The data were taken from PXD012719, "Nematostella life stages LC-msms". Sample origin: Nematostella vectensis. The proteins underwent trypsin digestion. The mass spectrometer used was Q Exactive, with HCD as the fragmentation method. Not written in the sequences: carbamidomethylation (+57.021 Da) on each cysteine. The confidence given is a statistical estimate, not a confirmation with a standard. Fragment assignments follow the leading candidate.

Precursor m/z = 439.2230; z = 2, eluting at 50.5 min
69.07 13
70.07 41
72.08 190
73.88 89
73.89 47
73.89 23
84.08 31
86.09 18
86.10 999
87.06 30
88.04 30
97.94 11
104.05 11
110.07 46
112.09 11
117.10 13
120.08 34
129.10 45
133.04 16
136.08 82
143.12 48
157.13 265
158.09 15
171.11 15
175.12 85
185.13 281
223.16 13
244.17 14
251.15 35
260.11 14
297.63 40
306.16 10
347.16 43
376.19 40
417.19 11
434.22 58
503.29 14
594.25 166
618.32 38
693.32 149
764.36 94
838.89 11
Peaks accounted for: imm V 72.08, imm L/I 86.10, imm M 104.05, imm R-NH3 112.09, imm C(cam) 133.04, int(AV-CO) 143.12, a2+ 157.13, y1-NH3+ 158.09, int(AV) 171.11, y1+ 175.12, b2+ 185.13, int(VC) 260.11, y4++ 297.63, y2+ 306.16, y5++ 347.16, y3-NH3+ 417.19, y3+ 434.22, y4+ 594.25, y5+ 693.32, y6+ 764.36
Peptide matches:
- IAVCQMR, probability 99%
PTMs: only the fixed ones | Formula: C35H64N12O10S2 | Calculated monoisotopic mass: 876.4310 Da | Precursor mass error: +0.5 ppm | Share of listed intensity explained: 78% | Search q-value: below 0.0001 | Protein match: Kazal-like domain-containing protein (NEMVEDRAFT_v1g205537, A7S1Y8) | Location: 207-213 | Species: Nematostella vectensis